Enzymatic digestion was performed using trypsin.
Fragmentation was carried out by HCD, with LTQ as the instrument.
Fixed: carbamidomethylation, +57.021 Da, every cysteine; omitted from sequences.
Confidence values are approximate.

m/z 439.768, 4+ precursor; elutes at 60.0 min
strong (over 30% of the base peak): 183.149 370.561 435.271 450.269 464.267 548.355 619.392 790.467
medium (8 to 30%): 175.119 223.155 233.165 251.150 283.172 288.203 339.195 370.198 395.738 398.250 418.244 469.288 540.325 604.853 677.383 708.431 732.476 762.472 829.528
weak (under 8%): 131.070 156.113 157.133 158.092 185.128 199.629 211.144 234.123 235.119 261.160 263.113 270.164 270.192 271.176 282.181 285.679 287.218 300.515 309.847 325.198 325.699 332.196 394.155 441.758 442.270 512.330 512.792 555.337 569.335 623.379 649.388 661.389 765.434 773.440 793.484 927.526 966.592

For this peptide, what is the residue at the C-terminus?
Arginine, i.e. R.

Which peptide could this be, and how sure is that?
RLQAAHLHPIAIFIR (high, 99%)

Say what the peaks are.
{"157.13": "int(IA-CO)", "158.09": "y1-NH3", "175.12": "y1", "183.15": "int(PI-CO)", "185.13": "int(IA)", "199.63": "b3^2", "211.14": "int(PI)", "223.16": "int(HL-CO)", "233.17": "int(IF-CO)", "235.12": "int(HP)", "251.15": "int(HL)", "261.16": "int(IF)", "270.19": "b2", "271.18": "y2-NH3", "282.18": "int(PIA)", "288.20": "y2", "309.85": "b8^3", "332.20": "int(AIF)", "339.20": "b6^2", "395.74": "b7^2", "398.25": "b3", "418.24": "y3-NH3", "435.27": "y3", "464.27": "b8^2", "469.29": "b4", "512.33": "a5", "512.79": "b9^2", "540.33": "b5", "548.36": "y4", "569.34": "b10^2", "604.85": "b11^2", "619.39": "y5", "649.39": "a6", "661.39": "b12^2", "677.38": "b6", "732.48": "y6", "762.47": "a7", "773.44": "b7-NH3", "790.47": "b7", "829.53": "y7", "927.53": "b8", "966.59": "y8"}